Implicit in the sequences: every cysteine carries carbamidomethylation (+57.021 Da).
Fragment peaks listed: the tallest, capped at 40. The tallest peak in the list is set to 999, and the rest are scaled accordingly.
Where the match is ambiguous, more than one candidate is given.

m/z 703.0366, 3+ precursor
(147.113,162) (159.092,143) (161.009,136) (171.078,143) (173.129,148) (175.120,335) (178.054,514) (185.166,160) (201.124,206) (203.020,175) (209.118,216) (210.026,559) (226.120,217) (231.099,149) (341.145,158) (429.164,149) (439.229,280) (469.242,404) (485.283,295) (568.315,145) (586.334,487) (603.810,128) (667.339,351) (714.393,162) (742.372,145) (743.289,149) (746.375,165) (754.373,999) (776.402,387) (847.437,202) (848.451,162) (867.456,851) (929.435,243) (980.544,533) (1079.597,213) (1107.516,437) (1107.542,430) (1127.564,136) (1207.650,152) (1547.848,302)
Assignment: ESTELPQDKVILSIDTYR, strong, 90%
Modifications: none
Mass error: +1.7 ppm
Intensity explained: 42%
Bond coverage: 8 of 17
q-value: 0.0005
Neutral mass: 2106.088 Da
Order not shown by the fragments: E1-L5, P6-K9, I14-D15, T16-Y17
Ion assignments: {"y1": 175.120, "PQD internal": 341.145, "b4-H2O": 429.164, "y3": 439.229, "PQDK internal": 469.242, "y5": 667.339, "y6": 754.373, "y7": 867.456, "y8": 980.544, "y9": 1079.597, "b10": 1127.564, "y13": 1547.848}

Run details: The study's record names Chlamydomonas reinhardtii and Saccharomyces cerevisiae. Experimental condition: material: cell lysate; medium: full medium with 2% glucose; extract: GFP-Trap co-immunoprecipitation, on-bead tryptic digest. Protein cleavage by trypsin. The data come from Q Exactive HF. Multiply charged fragments may be listed at their singly charged m/z, since the data were charge-deconvoluted.